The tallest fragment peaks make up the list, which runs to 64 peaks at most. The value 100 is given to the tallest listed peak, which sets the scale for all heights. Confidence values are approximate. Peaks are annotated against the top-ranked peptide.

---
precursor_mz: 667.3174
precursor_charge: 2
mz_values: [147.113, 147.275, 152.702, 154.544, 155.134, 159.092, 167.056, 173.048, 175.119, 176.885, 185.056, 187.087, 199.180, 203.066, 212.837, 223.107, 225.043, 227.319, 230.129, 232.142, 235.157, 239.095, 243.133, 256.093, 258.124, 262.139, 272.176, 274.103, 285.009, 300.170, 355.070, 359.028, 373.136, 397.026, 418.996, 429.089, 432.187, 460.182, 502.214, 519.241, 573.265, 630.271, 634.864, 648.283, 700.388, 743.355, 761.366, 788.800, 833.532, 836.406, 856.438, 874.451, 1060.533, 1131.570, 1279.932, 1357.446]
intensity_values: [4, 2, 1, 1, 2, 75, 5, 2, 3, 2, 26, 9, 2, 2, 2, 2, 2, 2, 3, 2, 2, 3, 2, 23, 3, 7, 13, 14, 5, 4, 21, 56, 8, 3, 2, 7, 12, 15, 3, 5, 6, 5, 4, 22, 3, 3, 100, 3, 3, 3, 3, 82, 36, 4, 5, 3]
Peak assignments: y1 +K = 147.113; y2 +D = 262.139; y4 +QE = 519.241; y5 +E = 648.283; y6 +L = 761.366; y7 +I = 874.451; y8 +W = 1060.533; y9 +A = 1131.570; b2 +DS = 203.066; b3 +A = 274.103; b4 +W = 460.182; b5 +I = 573.265; y4-NH3 = 502.214; y5-H2O = 630.271; y6-H2O = 743.355; y7-H2O = 856.438; b2-H2O = 185.056; b3-H2O = 256.093; a4 = 432.187; AW-CO internal = 230.129; LE internal = 243.133; AW internal = 258.124; WI-CO internal = 272.176; WI internal = 300.170; QED internal = 373.136; W immonium = 159.092
Matches:
1. DSAWILEQEDK (99%)
Modified residues: none
Molecular formula: C58H88N14O22
Theoretical neutral mass: 1332.6198 Da
Explained intensity: 75%
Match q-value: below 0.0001
Protein's organism: Mus musculus
Observed mass: 1332.620 Da
Order not shown by the fragments: D1-S2, Q8-E9

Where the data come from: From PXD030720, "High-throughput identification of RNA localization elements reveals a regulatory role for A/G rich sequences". Biological source: Mus musculus. The study identifies RNA sequence elements in mouse 3′ UTRs that direct transcripts to neurites, using a massively parallel reporter assay in neuronal cell lines. Proteins binding the identified localization elements were found by pull-down with desthiobiotinylated RNA probes from lysates of differentiated CAD or N2a cells, followed by LC-MS/MS. Sample conditions: material: RNA pull-down eluate from differentiated neuronal cell lysate; extract: desthiobiotinylated RNA affinity purification. The digesting enzyme was trypsin. Instrument used: Q Exactive HF. These are deconvoluted peaks, so an ion of higher charge, the precursor included, can appear at its 1+ m/z.